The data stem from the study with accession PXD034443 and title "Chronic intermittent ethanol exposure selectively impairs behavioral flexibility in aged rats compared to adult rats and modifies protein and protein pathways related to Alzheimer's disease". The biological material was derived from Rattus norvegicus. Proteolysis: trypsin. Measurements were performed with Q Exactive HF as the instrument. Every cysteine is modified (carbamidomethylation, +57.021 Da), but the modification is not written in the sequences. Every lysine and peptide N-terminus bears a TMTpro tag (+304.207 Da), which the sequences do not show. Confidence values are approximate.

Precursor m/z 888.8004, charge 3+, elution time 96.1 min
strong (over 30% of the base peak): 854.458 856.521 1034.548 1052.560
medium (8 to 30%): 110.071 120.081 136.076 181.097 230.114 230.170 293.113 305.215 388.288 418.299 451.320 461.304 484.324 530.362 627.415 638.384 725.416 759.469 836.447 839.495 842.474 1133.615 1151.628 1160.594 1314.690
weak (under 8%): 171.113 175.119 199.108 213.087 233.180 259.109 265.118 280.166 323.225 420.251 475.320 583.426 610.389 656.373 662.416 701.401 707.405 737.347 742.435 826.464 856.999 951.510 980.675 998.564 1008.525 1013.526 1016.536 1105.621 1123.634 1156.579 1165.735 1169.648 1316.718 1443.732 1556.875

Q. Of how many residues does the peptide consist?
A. It contains 18 residues.

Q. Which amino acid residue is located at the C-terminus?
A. Asparagine, N.

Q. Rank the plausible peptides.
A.
#1 LGYSEPTVYEFSMPPKPN (high, 99%)

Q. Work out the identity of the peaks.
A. [(230.114, "y2"), (662.416, "y3"), (759.469, "y4"), (856.521, "y5"), (418.299, "b1"), (475.320, "b2"), (638.384, "b3"), (725.416, "b4"), (854.458, "b5"), (951.510, "b6"), (1052.560, "b7"), (1151.628, "b8"), (1314.690, "b9"), (1443.732, "b10"), (213.087, "y2-NH3"), (742.435, "y4-NH3"), (839.495, "y5-NH3"), (420.251, "y5-NH3²⁺"), (707.405, "b4-H2O"), (836.447, "b5-H2O"), (1034.548, "b7-H2O"), (1133.615, "b8-H2O"), (610.389, "a3"), (826.464, "a5"), (1123.634, "a8"), (171.113, "int PT-CO"), (181.097, "int PT-H2O"), (199.108, "int PT"), (265.118, "int YE-CO"), (293.113, "int YE"), (530.362, "int PK"), (627.415, "int PPK"), (737.347, "int PTVYEF"), (120.081, "imm(F)"), (136.076, "imm(Y)"), (305.215, "tag ion")]

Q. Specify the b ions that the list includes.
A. b1, b2, b3, b4, b5, b6, b7, b8, b9 and b10.

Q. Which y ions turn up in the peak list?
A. y2, y3, y4 and y5.